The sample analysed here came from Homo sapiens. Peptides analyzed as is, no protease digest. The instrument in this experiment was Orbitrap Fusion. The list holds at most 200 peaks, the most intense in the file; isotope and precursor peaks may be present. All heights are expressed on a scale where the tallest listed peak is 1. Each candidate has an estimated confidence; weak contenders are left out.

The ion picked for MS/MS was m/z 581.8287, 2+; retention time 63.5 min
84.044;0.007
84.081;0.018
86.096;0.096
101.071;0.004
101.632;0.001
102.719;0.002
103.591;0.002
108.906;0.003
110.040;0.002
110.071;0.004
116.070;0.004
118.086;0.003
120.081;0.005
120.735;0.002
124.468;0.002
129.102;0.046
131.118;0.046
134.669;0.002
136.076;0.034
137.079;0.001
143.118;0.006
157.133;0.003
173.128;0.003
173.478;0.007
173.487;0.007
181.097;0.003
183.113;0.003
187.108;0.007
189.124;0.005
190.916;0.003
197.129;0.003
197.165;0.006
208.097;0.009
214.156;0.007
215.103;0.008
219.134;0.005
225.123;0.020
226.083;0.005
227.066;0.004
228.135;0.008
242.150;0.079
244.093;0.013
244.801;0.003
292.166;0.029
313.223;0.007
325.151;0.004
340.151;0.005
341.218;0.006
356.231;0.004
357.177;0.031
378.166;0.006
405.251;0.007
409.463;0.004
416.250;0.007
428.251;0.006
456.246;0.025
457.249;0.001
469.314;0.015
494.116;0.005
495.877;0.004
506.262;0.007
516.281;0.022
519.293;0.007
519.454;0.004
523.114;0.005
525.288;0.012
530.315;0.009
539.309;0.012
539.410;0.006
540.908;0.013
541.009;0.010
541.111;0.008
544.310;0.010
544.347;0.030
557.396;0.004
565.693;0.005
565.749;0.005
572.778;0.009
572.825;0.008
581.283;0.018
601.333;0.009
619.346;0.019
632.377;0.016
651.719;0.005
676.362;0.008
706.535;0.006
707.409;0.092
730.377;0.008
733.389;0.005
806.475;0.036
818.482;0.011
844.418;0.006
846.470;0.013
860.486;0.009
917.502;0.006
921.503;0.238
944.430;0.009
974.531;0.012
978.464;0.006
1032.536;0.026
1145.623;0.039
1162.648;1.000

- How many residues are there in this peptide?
  11 residues.

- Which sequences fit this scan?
  LQDVYKIGGIG
Estimated confidence: very strong

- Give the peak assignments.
  84.044 Q-NH3 immonium, 84.081 K-NH3 immonium, 86.096 L/I immonium, 101.071 Q immonium, 136.076 Y immonium, 137.079 Y immonium isotope, 189.124 y2, 214.156 a2, 225.123 b2-NH3, 228.135 y3-H2O, 242.150 b2, 340.151 b3-NH3, 341.218 IGGI internal, 356.231 KIGG internal, 357.177 b3, 378.166 DVY internal, 405.251 YKI internal, 416.250 y5, 428.251 a4, 456.246 b4, 457.249 b4 isotope, 506.262 DVYK internal, 516.281 y10-H2O^2+, 525.288 y10^2+, 544.310 b10^2+, 544.347 y6, 572.825 parent-H2O^2+, 707.409 y7, 730.377 b6-NH3, 806.475 y8, 860.486 b7, 917.502 b8, 921.503 y9, 974.531 b9, 1032.536 y10-NH3, 1162.648 parent

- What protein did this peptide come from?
  Elongation factor 1-alpha 1 (EEF1A1, P68104), residues 250 to 260; number of other genes with the same peptide: 2.

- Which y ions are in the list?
  y2, y5, y6, y7, y8, y9 and y10.

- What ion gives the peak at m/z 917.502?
  The peak at m/z 917.502 belongs to b8, i.e. the first 8 residues (LQDVYKIG), charge 1+.